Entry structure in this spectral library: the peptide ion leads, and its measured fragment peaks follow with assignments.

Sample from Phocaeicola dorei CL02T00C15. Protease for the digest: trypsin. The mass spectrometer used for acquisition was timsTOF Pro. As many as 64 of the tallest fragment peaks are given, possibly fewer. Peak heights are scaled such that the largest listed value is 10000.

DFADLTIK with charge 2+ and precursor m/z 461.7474
235.108=2096 (a2)
260.196=801 (y2)
263.102=538 (b2)
288.134=270
290.150=241
301.181=244
310.214=337
312.164=244
317.145=965
330.166=591 (internal DLT)
331.166=277
337.222=334
346.727=217
353.691=518
355.717=239
361.243=1300 (y3)
363.187=230
365.216=542
373.208=270
377.872=224
383.191=1561
385.214=465
397.203=237
399.205=330
401.202=1289 (internal ADLT)
409.229=281
411.200=277
425.241=255
452.788=219
468.279=394
474.329=726 (y4)
474.732=241
489.295=255
496.276=562
512.235=286
512.284=264
569.324=454
581.344=562
589.358=3523 (y5)
595.293=259
597.360=266
598.347=277
599.292=221
607.284=250
607.299=299
609.333=531
610.258=252
644.337=500
645.330=264
660.393=10000 (y6)
663.301=237 (b6)
663.344=407
693.401=235
696.382=252
707.344=292
709.468=352
725.383=531
730.364=235
776.395=286 (b7)
778.440=286
807.464=237 (y7)
810.409=399
812.430=221
817.434=394
ID confidence: firm

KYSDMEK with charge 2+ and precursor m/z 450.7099
258.139=635
258.154=624
276.169=864
320.195=604
320.658=531
327.167=593
336.156=728
366.127=1785 (internal YSD)
376.120=682
377.191=661
388.189=806
388.199=806
401.712=859
405.213=2164
407.191=1691 (y3)
407.891=583
409.731=687
421.170=1608
429.280=822
434.224=546
436.960=577
441.220=572
442.196=2300 (prec-NH3++)
442.488=598
443.226=4387
463.144=833 (internal SDME)
473.245=781
474.250=1056
494.224=2461 (b4)
495.176=718
516.242=801
522.219=942 (y4)
534.256=2419
545.318=864
546.258=734
549.274=707
553.233=833
553.244=1124
553.256=843
569.309=645
574.970=645
580.254=890
591.250=718 (y5-H2O)
597.263=614
598.303=676
599.277=781
599.291=884
609.253=5527 (y5)
626.257=546
644.311=1322
645.288=2654
656.317=656
660.297=588
662.312=5186
663.329=1447
682.351=1020
689.387=728
701.343=692
737.276=541 (b6-NH3)
755.305=541
772.315=10000 (y6)
776.362=572
782.305=1025
801.304=588
ID confidence: firm